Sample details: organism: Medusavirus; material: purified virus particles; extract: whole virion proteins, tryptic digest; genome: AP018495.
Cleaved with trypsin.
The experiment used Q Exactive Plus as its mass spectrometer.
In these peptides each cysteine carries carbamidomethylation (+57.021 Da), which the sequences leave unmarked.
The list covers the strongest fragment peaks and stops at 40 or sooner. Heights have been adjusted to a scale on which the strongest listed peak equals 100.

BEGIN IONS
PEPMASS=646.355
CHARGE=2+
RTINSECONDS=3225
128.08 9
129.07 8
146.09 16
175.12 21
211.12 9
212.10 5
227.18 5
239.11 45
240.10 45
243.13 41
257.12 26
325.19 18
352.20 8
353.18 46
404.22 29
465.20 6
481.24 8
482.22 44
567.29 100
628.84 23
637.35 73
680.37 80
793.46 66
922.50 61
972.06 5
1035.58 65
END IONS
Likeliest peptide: QQLELIYSAAR
ID confidence: 0.99
Modified residues: none; Calculated monoisotopic mass: 1290.6932 Da; Share of listed intensity explained: 88%; Backbone bonds with an ion: 7 of 10; Precursor neutral mass: 1290.695 Da
Labelled peaks: 175.12 [y1]; 239.11 [b2-H2O]; 240.10 [b2-NH3]; 243.13 [int LE]; 257.12 [b2]; 352.20 [b3-H2O]; 353.18 [b3-NH3]; 404.22 [y4]; 481.24 [b4-H2O]; 482.22 [b4-NH3]; 567.29 [y5]; 637.35 [p-H2O 2+]; 680.37 [y6]; 793.46 [y7]; 922.50 [y8]; 1035.58 [y9]